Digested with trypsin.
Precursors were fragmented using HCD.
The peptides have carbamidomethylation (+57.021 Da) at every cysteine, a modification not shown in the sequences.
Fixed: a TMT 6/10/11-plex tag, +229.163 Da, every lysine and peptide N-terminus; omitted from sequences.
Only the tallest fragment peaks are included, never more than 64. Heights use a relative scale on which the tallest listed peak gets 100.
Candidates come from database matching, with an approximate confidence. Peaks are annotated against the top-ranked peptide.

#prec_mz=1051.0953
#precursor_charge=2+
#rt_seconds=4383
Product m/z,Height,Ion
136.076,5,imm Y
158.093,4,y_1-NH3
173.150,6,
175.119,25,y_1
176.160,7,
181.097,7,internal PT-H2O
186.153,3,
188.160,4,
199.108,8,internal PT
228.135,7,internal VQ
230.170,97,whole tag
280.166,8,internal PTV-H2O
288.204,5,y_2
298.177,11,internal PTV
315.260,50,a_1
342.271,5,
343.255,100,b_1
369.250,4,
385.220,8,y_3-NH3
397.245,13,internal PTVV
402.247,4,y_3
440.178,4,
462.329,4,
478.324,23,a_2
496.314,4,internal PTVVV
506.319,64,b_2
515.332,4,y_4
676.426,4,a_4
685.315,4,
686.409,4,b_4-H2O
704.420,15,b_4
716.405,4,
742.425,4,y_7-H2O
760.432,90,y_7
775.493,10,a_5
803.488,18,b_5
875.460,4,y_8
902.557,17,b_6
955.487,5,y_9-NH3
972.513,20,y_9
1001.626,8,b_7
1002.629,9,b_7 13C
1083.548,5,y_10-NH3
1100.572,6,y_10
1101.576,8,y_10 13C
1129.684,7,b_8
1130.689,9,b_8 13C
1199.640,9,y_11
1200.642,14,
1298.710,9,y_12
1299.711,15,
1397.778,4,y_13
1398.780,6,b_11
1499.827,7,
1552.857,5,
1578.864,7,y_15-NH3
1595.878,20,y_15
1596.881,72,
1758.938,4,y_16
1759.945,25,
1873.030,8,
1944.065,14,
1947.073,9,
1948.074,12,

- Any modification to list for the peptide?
  No.

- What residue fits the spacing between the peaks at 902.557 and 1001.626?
  The residue mass of valine (V) is 99.068, which matches the gap of 99.069.

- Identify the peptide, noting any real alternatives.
    LYPTVVVQPDGSTINIR - 0.99

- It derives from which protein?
  Large ribosomal subunit protein mL55 (mRpL55, Q9VE04), residues 34 to 50 (shared; other genes: 1).